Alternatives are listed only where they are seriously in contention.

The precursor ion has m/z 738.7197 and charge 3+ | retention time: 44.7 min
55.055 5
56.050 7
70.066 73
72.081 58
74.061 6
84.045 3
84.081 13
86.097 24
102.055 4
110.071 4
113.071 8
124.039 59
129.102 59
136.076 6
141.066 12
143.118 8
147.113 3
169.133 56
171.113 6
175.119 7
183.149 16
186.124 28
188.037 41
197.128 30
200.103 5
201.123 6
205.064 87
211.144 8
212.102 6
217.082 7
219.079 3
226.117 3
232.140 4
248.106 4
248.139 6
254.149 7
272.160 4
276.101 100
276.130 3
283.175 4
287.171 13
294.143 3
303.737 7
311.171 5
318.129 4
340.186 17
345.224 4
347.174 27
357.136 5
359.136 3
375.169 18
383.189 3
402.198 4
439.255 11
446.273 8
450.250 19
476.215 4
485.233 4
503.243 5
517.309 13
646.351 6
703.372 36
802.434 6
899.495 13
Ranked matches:
#1 GM[+15.9949]AVTDTGKPIEVPVGEATLGR (almost certain)
Monoisotopic mass: 2213.1362 Da; Mass error: +0.5 ppm; Matched intensity: 77%; Bonds covered: 13 of 21; Organism: Fructobacillus tropaeoli
Fragment matches: {"y(1)": 175.119, "y(2)": 232.140, "y(3)": 345.224, "y(4)": 446.273, "y(5)": 517.309, "y(6)": 646.351, "y(7)": 703.372, "y(8)": 802.434, "y(9)": 899.495, "y(9)^2": 450.250, "b(2)": 205.064, "b(3)": 276.101, "b(4)": 375.169, "b(5)": 476.215, "b(2)-CH4SO": 141.066, "b(3)-CH4SO": 212.102, "b(4)-CH4SO": 311.171, "a(3)": 248.106, "a(4)": 347.174, "internal-AV-CO": 143.118, "internal-VP-CO": 169.133, "internal-AV": 171.113, "internal-PI-CO": 183.149, "internal-GK": 186.124, "internal-VP": 197.128, "internal-VT": 201.123, "internal-PI": 211.144, "internal-TD": 217.082, "internal-M[+15.9949]A": 219.079, "internal-PVG": 254.149, "internal-AVT": 272.160, "internal-GKP": 283.175, "internal-TGK": 287.171, "internal-TDT": 318.129, "internal-PIE": 340.186, "internal-PVGE": 383.189, "internal-DTGK": 402.198, "internal-PIEV": 439.255, "P immonium": 70.066, "V immonium": 72.081, "T immonium": 74.061, "E-H2O immonium": 84.045, "K-NH3 immonium": 84.081, "L/I immonium": 86.097, "E immonium": 102.055}

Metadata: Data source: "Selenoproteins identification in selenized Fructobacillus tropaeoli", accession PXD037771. The sample comes from Fructobacillus tropaeoli. Recorded for this sample: strain: CRL 2034; material: cell-free extract; medium: MRSf; time: 24 h growth; extract: size-exclusion chromatography selenium peak fraction, trypsin digest. Enzyme used for proteolysis: trypsin. The fragmentation method was HCD, and the measurements were made on Q Exactive HF.